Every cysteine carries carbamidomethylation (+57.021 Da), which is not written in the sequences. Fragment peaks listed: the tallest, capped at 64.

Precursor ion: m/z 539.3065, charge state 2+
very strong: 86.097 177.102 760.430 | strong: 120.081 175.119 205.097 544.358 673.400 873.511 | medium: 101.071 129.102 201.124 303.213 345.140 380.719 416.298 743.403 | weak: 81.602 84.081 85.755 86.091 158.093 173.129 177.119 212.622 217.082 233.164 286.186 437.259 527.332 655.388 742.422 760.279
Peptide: GFVTEQIKR
Confidence: secure
Other candidates: -
Modified residues: none | Formula: C48H80N14O14 | Calculated monoisotopic mass: 1076.5978 Da | Explained intensity: 73% | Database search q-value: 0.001 | Protein match: Trigger factor (tig, A0A1I7NGF0) | Location: 276-284 | Neutral mass: 1076.598 Da
Fragment ions: [(84.081, "imm. K-NH3"), (86.097, "imm. L/I"), (101.071, "imm. Q"), (120.081, "imm. F"), (158.093, "y1-NH3+"), (173.129, "int VT-CO"), (175.119, "y1+"), (177.102, "a2+"), (201.124, "int VT"), (205.097, "b2+"), (286.186, "y2-NH3+"), (303.213, "y2+"), (416.298, "y3+"), (437.259, "y7++"), (527.332, "y4-NH3+"), (544.358, "y4+"), (655.388, "y5-H2O+"), (673.400, "y5+"), (873.511, "y7+")]

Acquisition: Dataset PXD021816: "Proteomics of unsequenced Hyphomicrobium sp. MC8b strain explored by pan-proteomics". Material from Hyphomicrobium sp. MC8b was analysed. Sample conditions: strain: MC8b; material: cells; medium: mineral minimal medium; time: exponential phase; genome: PRJEB40967. The sample was digested using trypsin. Source instrument: Q Exactive HF.